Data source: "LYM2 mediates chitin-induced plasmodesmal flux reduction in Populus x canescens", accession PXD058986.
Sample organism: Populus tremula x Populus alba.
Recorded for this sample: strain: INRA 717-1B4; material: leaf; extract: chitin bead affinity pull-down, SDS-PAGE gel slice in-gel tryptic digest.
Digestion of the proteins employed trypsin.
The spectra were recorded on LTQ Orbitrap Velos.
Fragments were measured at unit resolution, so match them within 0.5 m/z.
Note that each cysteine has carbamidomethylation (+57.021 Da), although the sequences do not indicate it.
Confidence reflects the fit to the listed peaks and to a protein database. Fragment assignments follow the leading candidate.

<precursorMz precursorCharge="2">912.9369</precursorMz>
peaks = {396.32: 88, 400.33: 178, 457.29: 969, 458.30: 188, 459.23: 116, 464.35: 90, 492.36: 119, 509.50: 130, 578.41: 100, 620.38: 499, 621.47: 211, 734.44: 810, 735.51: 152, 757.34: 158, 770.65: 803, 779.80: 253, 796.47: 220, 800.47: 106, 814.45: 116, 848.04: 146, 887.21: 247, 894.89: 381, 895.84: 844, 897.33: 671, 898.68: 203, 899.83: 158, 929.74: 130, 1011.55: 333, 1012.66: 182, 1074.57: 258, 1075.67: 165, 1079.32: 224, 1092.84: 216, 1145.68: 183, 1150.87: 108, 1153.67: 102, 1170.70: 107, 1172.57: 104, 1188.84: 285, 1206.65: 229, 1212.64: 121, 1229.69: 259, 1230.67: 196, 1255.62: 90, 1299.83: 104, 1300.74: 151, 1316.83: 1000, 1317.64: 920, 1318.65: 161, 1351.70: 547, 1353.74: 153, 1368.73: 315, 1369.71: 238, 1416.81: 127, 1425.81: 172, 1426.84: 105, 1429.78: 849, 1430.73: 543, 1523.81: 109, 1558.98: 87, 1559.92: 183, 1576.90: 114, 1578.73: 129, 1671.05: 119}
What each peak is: y4 400.33, y5 +G 457.29, y6 +Y 620.38, y7 +N 734.44, y8 +Y 897.33, y9 +N 1011.55, y10 +W(+31.99) 1229.69, y11 +S 1316.83, y12 +L 1429.78, b4 396.32, b5 +L 509.50, b7 +SW(+31.99) 814.45, b11 1368.73, b12 +G 1425.81, b5-NH3 492.36, b6-H2O 578.41, b7-H2O 796.47, b9-NH3 1074.57, b11-NH3 1351.70, y5 M+1 458.30, y6 M+1 621.47, y7 M+1 735.51, y9 M+1 1012.66, b9-NH3 M+1 1075.67, y10 M+1 1230.67, y11 M+1 1317.64, b11 M+1 1369.71, b12 M+1 1426.84, y12 M+1 1430.73
Best candidate: GPLQLSW(+31.99)NYNYGPAGR (weak); else GPIQLSW(+31.99)NYNYGPAGR (weak)
The I/L forms fit the peaks equally well.
Neutral mass: 1823.859 Da